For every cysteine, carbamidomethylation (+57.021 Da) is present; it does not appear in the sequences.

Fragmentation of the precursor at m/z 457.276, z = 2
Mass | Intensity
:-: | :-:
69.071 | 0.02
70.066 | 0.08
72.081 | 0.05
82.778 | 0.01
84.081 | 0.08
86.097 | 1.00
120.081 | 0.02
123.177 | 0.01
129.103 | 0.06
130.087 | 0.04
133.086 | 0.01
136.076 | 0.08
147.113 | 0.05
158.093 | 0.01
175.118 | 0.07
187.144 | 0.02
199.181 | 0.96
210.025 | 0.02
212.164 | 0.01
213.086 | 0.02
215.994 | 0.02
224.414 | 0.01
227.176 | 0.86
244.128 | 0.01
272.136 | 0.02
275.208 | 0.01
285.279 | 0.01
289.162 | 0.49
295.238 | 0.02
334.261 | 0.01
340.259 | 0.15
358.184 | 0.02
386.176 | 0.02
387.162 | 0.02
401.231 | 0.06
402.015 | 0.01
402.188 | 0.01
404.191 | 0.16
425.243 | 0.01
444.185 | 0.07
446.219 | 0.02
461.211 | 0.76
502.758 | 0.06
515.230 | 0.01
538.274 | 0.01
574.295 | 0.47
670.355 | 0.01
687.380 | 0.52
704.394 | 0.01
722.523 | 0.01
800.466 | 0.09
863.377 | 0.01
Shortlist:
1) ILLIGN[+0.9840]GGR, probability 99%
Mods: deamidation on N6 | Molecular formula: C40H72N12O12 | Monoisotopic mass: 912.5393 Da | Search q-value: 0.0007 | Protein's organism: Verticillium dahliae | Neutral mass: 912.537 Da
Explained peaks: imm(L/I) at 86.097, a2 at 199.181, b2 at 227.176, y5 at 461.211, y7 at 687.380, y3 at 289.162, y6 at 574.295, y4 at 404.191, b3 at 340.259, y8 at 800.466, y5-NH3 at 444.185, y1 at 175.118, y4-NH3 at 387.162, y4-H2O at 386.176, y3-NH3 at 272.136, y1-NH3 at 158.093, y7-NH3 at 670.355

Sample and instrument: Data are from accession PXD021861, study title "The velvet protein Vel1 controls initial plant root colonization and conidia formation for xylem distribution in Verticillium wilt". Biological source: Verticillium dahliae JR2. Sample details: strain: JR2; material: mycelium; medium: potato dextrose medium; time: 72 h growth; extract: GFP-Trap affinity pull-down. The sample was digested using trypsin. For these measurements the instrument was Q Exactive HF. Fragment peaks have been charge-reduced to 1+ wherever their charge could be determined.